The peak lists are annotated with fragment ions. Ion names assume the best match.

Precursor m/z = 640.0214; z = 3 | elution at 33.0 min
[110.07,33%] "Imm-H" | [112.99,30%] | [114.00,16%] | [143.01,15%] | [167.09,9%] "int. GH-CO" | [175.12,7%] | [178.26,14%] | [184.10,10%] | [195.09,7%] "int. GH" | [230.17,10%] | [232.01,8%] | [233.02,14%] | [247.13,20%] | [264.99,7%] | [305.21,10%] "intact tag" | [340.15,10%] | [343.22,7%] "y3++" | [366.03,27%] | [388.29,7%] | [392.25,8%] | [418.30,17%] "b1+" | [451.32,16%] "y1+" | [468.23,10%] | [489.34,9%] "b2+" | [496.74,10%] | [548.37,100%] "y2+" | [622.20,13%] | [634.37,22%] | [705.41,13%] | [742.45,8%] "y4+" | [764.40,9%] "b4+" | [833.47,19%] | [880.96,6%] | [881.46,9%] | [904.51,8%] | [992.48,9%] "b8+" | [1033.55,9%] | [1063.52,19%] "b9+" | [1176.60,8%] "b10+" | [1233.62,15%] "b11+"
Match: [TMTpro]-IAC[Carbamidomethyl]DGGGGALGHPK[TMTpro] - firm
Modified residues: a TMTpro tag on the N-terminus, carbamidomethylation on C3 and a TMTpro tag on K14 | Calculated monoisotopic mass: 1917.0388 Da | Cleavages seen: 9 of 13 | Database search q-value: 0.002 | Neutral mass: 1917.042 Da | Order not shown by the fragments: C3-D4

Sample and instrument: The biological source of the sample is Mus musculus. Protein digestion was performed with trypsin. These are HCD spectra acquired on Orbitrap Fusion Lumos.